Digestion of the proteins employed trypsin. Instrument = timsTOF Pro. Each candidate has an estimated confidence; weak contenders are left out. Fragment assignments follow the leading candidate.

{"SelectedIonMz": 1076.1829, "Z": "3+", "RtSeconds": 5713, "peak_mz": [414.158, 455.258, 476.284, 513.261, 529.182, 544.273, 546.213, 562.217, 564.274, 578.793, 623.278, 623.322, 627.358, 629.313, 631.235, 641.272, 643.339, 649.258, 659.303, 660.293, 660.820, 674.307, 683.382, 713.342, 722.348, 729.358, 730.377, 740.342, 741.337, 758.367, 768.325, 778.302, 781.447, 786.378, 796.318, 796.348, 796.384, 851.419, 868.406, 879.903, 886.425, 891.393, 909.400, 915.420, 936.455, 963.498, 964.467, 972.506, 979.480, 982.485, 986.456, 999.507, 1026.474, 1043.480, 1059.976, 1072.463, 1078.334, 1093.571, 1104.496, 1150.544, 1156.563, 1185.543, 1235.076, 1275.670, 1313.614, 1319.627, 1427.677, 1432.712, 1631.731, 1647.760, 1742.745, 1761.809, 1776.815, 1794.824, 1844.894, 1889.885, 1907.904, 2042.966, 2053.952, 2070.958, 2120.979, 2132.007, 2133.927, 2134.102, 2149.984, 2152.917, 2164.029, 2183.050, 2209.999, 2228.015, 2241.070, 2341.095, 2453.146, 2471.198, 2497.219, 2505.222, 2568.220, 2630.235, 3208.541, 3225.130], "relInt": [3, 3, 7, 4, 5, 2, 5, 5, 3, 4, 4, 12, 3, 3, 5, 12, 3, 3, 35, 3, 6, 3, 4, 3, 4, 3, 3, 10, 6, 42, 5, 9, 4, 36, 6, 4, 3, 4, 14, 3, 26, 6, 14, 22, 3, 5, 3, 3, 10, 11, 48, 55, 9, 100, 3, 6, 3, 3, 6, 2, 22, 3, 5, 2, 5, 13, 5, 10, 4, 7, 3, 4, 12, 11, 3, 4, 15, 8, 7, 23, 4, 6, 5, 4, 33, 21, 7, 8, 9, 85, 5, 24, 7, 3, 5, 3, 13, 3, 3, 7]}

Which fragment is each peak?
476.284 = y4; 623.322 = y5; 786.378 = y6; 915.420 = y7; 986.456 = y8; 1043.480 = y9; 1156.563 = y10; 578.793 = y10^2; 1319.627 = y11; 1432.712 = y12; 2228.015 = y19; 2341.095 = y20; 1235.076 = y21^2; 2568.220 = y22; 546.213 = b5; 659.303 = b6; 758.367 = b7; 886.425 = b8; 999.507 = b9; 1647.760 = b15; 1794.824 = b16; 1907.904 = b17; 2070.958 = b18; 2241.070 = b20; 851.419 = y7-CH4SO; 979.480 = y9-CH4SO; 2164.029 = y19-CH4SO; 2209.999 = y19-H2O; 414.158 = b4-H2O; 529.182 = b5-NH3; 741.337 = b7-NH3; 868.406 = b8-H2O; 982.485 = b9-NH3; 1427.677 = b13-H2O; 1776.815 = b16-H2O; 1889.885 = b17-H2O; 2053.952 = b18-NH3; 2042.966 = a18; 455.258 = internal QNLV; 562.217 = internal PM(ox)TTD

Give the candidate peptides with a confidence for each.
DSTQNLVQLPM(ox)TTDSFLYLGAEYM(ox)STIR, probability 99%

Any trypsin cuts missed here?
Missed cleavages: none.